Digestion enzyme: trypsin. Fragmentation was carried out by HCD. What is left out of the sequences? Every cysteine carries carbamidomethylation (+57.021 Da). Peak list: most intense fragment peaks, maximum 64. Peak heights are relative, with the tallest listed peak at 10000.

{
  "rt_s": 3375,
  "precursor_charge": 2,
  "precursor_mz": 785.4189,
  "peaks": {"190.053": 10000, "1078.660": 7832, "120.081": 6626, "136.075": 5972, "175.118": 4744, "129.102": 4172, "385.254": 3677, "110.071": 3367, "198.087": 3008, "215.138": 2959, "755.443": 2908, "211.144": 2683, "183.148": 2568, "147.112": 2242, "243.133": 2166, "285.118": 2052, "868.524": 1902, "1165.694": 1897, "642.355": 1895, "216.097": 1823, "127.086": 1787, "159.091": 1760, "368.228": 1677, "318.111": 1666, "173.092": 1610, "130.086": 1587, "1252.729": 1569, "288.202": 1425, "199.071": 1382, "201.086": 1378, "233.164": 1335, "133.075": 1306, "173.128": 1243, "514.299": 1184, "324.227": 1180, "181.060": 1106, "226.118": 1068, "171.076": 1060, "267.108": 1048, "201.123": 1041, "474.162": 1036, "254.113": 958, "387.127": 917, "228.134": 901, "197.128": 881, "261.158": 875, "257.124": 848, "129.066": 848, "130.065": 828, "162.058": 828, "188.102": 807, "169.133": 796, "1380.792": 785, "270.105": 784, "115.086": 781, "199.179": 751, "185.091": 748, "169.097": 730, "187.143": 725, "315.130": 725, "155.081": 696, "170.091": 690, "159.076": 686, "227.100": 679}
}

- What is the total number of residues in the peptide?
  It has 13 residues.

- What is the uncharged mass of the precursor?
  The value is 1568.823 Da, the product of (m/z − 1.00728) and 2.

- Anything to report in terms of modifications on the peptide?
  Yes. Modification list: acetylation on the N-terminus and oxidation on M1.

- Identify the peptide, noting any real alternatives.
  [Acetyl]-M[Oxidation]QSSPLLLQEPIR
Estimated probability: 99%
Lower-ranked matches: none

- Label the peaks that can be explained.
  162.058 is a(1); 175.118 is y(1); 190.053 is b(1); 254.113 is b(2)-CH4SO; 288.202 is y(2); 318.111 is b(2); 324.227 is internal PLL; 368.228 is y(3)-NH3; 385.254 is y(3); 387.127 is b(3)-H2O; 474.162 is b(4)-H2O; 514.299 is y(4); 642.355 is y(5); 755.443 is y(6); 868.524 is y(7); 1078.660 is y(9); 1165.694 is y(10); 1252.729 is y(11); 1380.792 is y(12)

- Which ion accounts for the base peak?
  For m/z 190.053, the assignment is b(1): the first residue (M), charge 1+.

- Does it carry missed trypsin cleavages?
  Zero.

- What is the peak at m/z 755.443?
  What appears at m/z 755.443 is y(6), namely the last 6 residues (LQEPIR), charge 1+.